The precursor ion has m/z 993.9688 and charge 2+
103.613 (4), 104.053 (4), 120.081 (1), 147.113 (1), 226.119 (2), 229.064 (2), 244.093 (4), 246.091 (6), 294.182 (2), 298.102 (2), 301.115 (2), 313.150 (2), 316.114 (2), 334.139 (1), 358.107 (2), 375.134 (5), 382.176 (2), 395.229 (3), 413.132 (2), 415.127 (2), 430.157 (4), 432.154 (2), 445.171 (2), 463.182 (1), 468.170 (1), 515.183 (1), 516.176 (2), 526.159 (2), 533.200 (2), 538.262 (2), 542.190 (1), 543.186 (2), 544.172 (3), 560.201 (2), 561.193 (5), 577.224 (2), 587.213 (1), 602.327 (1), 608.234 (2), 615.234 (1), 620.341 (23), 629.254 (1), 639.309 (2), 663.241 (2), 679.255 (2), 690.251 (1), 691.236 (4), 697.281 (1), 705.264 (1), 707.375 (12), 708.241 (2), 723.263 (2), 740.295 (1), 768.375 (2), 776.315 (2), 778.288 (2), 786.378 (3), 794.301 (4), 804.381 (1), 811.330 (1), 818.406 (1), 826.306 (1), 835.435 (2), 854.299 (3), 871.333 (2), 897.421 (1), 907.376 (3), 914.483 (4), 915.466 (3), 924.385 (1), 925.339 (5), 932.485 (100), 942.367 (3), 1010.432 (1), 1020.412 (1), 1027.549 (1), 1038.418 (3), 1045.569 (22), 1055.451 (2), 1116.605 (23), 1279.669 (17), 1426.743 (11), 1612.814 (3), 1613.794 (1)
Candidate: MNEGEFYALPQSPQTFK
Assignment confidence: confident
Modified residues: none; Formula: C90H131N21O28S; Monoisotopic mass: 1985.9193 Da; Matched intensity: 84%; Backbone bonds with an ion: 14 of 16; Species: Cellulophaga lytica
Identified fragments: {"147.113": "y1", "294.182": "y2", "395.229": "y3", "620.341": "y5", "707.375": "y6", "835.435": "y7", "932.485": "y8", "1045.569": "y9", "1116.605": "y10", "1279.669": "y11", "1426.743": "y12", "1612.814": "y14", "246.091": "b2", "375.134": "b3", "432.154": "b4", "561.193": "b5", "871.333": "b7", "942.367": "b8", "1055.451": "b9", "602.327": "y5-H2O", "818.406": "y7-NH3", "914.483": "y8-H2O", "915.466": "y8-NH3", "1027.549": "y9-H2O", "229.064": "b2-NH3", "358.107": "b3-NH3", "415.127": "b4-NH3", "543.186": "b5-H2O", "544.172": "b5-NH3", "690.251": "b6-H2O", "691.236": "b6-NH3", "854.299": "b7-NH3", "925.339": "b8-NH3", "1038.418": "b9-NH3", "533.200": "a5", "226.119": "int. PQ", "244.093": "int. NE", "298.102": "int. EGE-H2O", "301.115": "int. NEG", "313.150": "int. PQS", "316.114": "int. EGE", "334.139": "int. GEF", "382.176": "int. FYA", "430.157": "int. NEGE", "463.182": "int. EGEF", "538.262": "int. PQSPQ", "639.309": "int. PQSPQT", "104.053": "imm. M", "120.081": "imm. F"}

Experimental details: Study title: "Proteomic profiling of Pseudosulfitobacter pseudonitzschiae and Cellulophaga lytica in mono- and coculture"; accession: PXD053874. Species in the dataset: Cellulophaga lytica and Pseudosulfitobacter pseudonitzschiae. Experimental condition: material: cells from agar colonies; medium: RMAR agar (1.2% agar). The protein sample was treated with trypsin for digestion. Instrument and fragmentation method: Orbitrap Exploris 480, HCD.